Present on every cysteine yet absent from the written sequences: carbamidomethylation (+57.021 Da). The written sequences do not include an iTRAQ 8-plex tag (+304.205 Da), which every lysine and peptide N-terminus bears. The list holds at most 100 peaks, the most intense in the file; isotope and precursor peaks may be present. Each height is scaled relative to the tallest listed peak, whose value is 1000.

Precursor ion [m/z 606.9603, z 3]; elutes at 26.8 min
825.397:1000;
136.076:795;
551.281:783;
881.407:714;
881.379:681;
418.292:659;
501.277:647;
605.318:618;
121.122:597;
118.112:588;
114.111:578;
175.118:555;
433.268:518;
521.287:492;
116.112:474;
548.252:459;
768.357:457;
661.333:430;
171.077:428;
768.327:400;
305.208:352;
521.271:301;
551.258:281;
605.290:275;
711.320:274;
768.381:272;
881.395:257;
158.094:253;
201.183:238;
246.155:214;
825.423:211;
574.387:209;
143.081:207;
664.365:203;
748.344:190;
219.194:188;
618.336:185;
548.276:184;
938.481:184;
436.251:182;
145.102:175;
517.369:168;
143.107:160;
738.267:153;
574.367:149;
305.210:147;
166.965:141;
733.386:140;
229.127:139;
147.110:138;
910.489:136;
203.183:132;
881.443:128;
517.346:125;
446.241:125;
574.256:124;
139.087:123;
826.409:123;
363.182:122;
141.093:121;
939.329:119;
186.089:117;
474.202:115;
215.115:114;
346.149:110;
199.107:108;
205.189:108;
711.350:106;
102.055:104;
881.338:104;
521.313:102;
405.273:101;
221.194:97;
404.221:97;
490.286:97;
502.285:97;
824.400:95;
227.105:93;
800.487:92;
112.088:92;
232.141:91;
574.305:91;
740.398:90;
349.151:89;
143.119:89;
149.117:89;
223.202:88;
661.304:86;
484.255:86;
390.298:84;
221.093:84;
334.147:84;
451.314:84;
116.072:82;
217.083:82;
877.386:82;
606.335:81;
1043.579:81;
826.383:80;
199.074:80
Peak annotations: y1 +R = 175.118, y2 +G = 232.141, y3 +M = 363.182, y5 +GQ = 548.252, y6 +Y = 711.320, y7 +G = 768.357, y8 +P(+15.99) = 881.395, b1 +Q = 433.268, b2 +G = 490.286, b3 +D = 605.318, b4 +Y = 768.381, b5 +G = 825.397, b6 +I = 938.481, y1-NH3 = 158.094, y2-NH3 = 215.115, y3-NH3 = 346.149, y4-NH3 = 474.202, a1 = 405.273, a6 = 910.489, int(YGQ) = 349.151, immonium R-NH3 = 112.088, immonium Y = 136.076, intact tag = 305.210, reporter ion = 114.111, reporter ion = 116.112, reporter ion = 118.112, reporter ion = 121.122
Putative peptide: QGDYGIP(+15.99)GYGQMGR
Match confidence: near certain, 99%
Mods: oxidation on P7
Chemical formula: C71[13C]7H119N22[15N]O25S
Calculated monoisotopic mass: 1817.8673 Da
Mass error: -4.5 ppm
Share of listed intensity explained: 39%
Protein's organism: Felis catus

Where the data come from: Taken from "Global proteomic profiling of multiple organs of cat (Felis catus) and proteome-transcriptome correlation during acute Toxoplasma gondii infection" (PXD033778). Origin (species): Felis catus. The sample: time: 7 days post-infection. Proteolytic enzyme: trypsin. Data were collected on TripleTOF 5600.